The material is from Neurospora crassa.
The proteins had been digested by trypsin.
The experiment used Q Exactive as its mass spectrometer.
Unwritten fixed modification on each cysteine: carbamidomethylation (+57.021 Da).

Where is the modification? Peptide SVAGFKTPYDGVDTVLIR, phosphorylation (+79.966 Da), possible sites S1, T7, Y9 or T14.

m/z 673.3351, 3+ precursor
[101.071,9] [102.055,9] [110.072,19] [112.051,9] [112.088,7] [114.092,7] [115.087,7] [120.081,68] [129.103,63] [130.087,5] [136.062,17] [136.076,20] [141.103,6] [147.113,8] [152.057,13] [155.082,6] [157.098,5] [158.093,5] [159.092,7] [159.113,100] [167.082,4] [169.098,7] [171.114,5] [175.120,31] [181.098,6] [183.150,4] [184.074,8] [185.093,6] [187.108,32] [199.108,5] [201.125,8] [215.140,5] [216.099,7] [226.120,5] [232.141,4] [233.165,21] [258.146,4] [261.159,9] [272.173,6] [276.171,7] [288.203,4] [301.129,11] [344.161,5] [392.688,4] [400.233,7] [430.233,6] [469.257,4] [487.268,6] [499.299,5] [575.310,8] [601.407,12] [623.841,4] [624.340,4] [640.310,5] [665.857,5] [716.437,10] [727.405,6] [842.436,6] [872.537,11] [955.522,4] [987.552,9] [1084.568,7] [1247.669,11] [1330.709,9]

So it is T7: SVAGFKT(ph)PYDGVDTVLIR. A modification at T7 accounts for y11^2+ at 624.340 and y11 at 1247.669, whereas one at Y9 does not. Evidence: b2 at 187.108 and b3 at 258.146. Fits T7. Does not fit S1. On the basis of y5 at 601.407, y6 at 716.437 and y11 at 1247.669, the site that fits is T7, not T14.

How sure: 99%
Peak annotations:
- y1, 175.12
- y2, 288.20
- y5, 601.41
- y6, 716.44
- y9, 987.55
- y11, 1247.67
- y11^2+, 624.34
- b2, 187.11
- b3, 258.15
- y1-NH3, 158.09
- y12-H3PO4, 1330.71
- y12-H3PO4^2+, 665.86
- b2-H2O, 169.10
- a2, 159.11
- int(GV-CO), 129.10
- int(GV), 157.10
- int(VA), 171.11
- int(TV), 201.13
- int(FK), 276.17
- immonium R-NH3, 112.09
- immonium F, 120.08
- immonium Y, 136.08